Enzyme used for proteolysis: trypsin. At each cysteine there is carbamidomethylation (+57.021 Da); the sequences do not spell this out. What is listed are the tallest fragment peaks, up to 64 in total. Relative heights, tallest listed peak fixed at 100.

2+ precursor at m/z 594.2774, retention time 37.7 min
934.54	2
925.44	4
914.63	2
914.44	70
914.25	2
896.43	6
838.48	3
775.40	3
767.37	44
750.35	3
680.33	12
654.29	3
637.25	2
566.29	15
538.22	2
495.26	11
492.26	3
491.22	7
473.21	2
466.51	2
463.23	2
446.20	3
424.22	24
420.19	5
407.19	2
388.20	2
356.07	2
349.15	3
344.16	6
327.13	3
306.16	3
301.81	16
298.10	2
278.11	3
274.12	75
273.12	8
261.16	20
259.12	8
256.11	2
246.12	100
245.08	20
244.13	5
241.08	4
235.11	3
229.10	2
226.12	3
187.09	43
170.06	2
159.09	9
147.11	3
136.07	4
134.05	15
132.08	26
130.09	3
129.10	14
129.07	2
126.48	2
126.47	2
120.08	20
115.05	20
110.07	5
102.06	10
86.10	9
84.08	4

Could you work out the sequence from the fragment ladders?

The precursor, m/z 594.2774 with charge state 2+, has neutral mass 1186.540 Da.

Reading the y ions from the C-terminus, with water plus a proton (19.018) as the start:
y1 147.11: +128.09 = K
y2 261.16: +114.05 = N
y3 424.22: +163.06 = Y
y4 495.26: +71.04 = A
y5 566.29: +71.03 = A
y6 680.33: +114.04 = N
y7 767.37: +87.04 = S
y8 914.44: +147.07 = F
Delta (MH+ - last y): 273.11 = a gap that could be C(+57.02) + L/I, or S + W

These singly charged ions give only part of the sequence: [273.11]FSNAAYNK.

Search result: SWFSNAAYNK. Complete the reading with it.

Gap 273.11 -> SW (273.111)
Calculated mass 1186.541 Da; observed 1186.540 Da.

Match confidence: 99%
Fragment ions: 147.11 -> y1 | 261.16 -> y2 | 424.22 -> y3 | 495.26 -> y4 | 566.29 -> y5 | 680.33 -> y6 | 767.37 -> y7 | 914.44 -> y8 | 274.12 -> b2 | 129.10 -> y1-H2O | 130.09 -> y1-NH3 | 244.13 -> y2-NH3 | 407.19 -> y3-NH3 | 750.35 -> y7-NH3 | 896.43 -> y8-H2O | 256.11 -> b2-H2O | 246.12 -> a2 | 235.11 -> internal FS | 273.12 -> internal SNA | 278.11 -> internal YN | 344.16 -> internal SNAA | 420.19 -> internal FSNA | 84.08 -> immonium K-NH3 | 120.08 -> immonium F | 136.07 -> immonium Y | 159.09 -> immonium W